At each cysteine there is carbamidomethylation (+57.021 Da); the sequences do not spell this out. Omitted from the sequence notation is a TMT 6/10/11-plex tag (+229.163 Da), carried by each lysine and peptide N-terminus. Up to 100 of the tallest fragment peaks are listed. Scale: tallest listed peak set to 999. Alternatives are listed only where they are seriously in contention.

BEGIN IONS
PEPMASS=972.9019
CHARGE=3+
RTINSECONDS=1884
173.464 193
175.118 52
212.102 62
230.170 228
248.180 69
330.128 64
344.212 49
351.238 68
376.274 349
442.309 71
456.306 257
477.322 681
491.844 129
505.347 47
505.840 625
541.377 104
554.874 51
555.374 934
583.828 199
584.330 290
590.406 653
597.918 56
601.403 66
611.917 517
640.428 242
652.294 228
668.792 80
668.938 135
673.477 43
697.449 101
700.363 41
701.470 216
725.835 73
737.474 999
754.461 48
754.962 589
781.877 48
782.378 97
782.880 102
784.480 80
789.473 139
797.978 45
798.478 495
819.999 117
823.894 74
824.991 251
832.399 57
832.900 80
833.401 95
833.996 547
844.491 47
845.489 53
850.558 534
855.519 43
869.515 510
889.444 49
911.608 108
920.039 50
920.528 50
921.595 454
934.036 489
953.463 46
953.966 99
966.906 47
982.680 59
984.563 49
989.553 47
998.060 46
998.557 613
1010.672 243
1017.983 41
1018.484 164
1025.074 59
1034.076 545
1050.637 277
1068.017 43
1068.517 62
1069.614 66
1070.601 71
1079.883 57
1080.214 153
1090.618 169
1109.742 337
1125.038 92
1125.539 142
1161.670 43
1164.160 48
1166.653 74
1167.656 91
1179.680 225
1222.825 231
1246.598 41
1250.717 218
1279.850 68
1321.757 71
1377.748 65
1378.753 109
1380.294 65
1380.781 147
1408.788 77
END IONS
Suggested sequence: NKPLVVIGGGDSAAEEALFLTK
Confidence: 99%
Lower-ranked matches: nothing close
Modified residues: only the fixed ones; Molecular formula: C124[13C]12H225N28[15N]3O38; Calculated monoisotopic mass: 2915.6940 Da; Error: -3.5 ppm; Matched intensity: 75%; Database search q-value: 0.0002; Source protein: thioredoxin-disulfide reductase (NADPH) (CTHT_0059240, G0SD78); Location: 515-536; Stretches of unproven order: P3-L4
Fragment matches: y4 at 737.474 | b6^2 at 555.374 | y2 at 477.322 | y3 at 590.406 | b5^2 at 505.840 | b16^2 at 998.557 | b11^2 at 754.962 | b13^2 at 833.996 | b17^2 at 1034.076 | y5 at 850.558 | b7^2 at 611.917 | b14^2 at 869.515 | b12^2 at 798.478 | b15^2 at 934.036 | y6 at 921.595 | y1 at 376.274 | b6 at 1109.742 | y7 at 1050.637 | b4^2 at 456.306 | b13-18^2 at 824.991 | b5 at 1010.672 | b8^2 at 640.428 | b7 at 1222.825 | intact tag at 230.170 | y8 at 1179.680 | y9 at 1250.717 | b2 at 701.470 | b18^2 at 1090.618 | b12-18^2 at 789.473 | b9^2 at 668.938 | b4 at 911.608 | b10^2 at 697.449 | y11 at 1408.788 | y10 at 1321.757 | b2^2 at 351.238 | b8 at 1279.850 | int(AEE) at 330.128 | b17-18^2 at 1025.074 | a5 at 982.680 | b1 at 344.212 | b19^2 at 1164.160 | b16-18^2 at 989.553 | parent-18^3 at 966.906 | y8-18 at 1161.670 | a2 at 673.477

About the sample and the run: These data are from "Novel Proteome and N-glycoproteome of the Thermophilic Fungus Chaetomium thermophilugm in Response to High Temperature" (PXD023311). This sample is of Thermochaetoides thermophila origin. Sample conditions: strain: CGMCC 3.17990; material: mycelium; medium: CCM medium; time: 3 days growth; temperature: 30, 50 and 55 °C mixed in one TMT set; fraction: 10. The proteins were cleaved with trypsin. How were the spectra acquired? On Q Exactive Plus, using HCD.